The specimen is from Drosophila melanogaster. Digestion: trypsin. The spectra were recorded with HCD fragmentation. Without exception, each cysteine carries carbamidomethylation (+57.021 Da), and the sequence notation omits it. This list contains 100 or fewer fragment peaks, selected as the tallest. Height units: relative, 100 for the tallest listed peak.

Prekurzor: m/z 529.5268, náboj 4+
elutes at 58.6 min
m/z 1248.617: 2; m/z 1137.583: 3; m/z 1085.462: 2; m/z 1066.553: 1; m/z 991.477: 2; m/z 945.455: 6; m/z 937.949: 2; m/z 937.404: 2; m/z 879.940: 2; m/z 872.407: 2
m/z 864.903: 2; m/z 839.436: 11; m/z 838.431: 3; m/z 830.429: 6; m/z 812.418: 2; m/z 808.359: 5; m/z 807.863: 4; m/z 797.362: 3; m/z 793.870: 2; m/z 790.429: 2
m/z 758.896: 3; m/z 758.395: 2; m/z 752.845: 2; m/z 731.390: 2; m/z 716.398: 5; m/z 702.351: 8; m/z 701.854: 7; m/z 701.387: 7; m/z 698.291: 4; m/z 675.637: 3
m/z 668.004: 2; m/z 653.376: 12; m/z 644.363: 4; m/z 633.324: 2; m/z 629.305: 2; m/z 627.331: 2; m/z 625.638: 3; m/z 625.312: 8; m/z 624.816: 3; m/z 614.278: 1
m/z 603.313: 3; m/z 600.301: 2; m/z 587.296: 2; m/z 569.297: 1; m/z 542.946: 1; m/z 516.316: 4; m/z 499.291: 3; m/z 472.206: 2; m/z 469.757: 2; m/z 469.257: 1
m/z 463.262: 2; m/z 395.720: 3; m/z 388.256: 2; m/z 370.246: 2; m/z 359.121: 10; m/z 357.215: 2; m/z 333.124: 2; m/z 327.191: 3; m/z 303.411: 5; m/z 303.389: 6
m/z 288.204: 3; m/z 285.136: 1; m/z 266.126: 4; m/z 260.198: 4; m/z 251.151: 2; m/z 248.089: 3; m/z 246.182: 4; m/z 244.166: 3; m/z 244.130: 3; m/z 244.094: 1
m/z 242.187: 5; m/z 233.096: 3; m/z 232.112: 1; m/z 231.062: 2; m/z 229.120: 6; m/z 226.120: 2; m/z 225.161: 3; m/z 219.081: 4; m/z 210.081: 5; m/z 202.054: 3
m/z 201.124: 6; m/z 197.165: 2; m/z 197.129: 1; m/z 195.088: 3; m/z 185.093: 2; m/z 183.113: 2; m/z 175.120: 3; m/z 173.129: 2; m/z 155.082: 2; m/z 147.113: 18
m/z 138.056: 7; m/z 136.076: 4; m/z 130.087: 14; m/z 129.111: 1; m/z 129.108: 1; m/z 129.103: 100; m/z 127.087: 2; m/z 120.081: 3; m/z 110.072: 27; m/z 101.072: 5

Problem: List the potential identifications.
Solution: {"LKN[+0.9840]DQIHQAEFHHQQIK": "98%"}

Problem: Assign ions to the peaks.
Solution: y1-H2O = 129.103, imm. H = 110.072, y1 = 147.113, y1-NH3 = 130.087, y5 = 653.376, internal-N[+0.9840]DQ = 359.121, y11^2+i = 702.351, y11^2 = 701.854, imm. Q = 101.072, b2 = 242.187, y2 = 260.198, y4 = 516.316, y5^2 = 327.191, y9 = 1137.583, imm. F = 120.081, y6^2 = 395.720, y4-NH3 = 499.291, y12^2+i = 758.896, b2-NH3 = 225.161, y10-NH3^2 = 624.816, y10^2 = 633.324, y6 = 790.429, y12^2 = 758.395, b5 = 600.301, b3 = 357.215, y16^3 = 668.004, y3 = 388.256, internal-N[+0.9840]DQI = 472.206, y14^2 = 879.940, y3-H2O = 370.246, y10-NH3 = 1248.617, y9^2 = 569.297, y8 = 1066.553, y7^2 = 469.257

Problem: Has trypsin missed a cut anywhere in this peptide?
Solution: The chain stayed uncut after K2, which makes 1.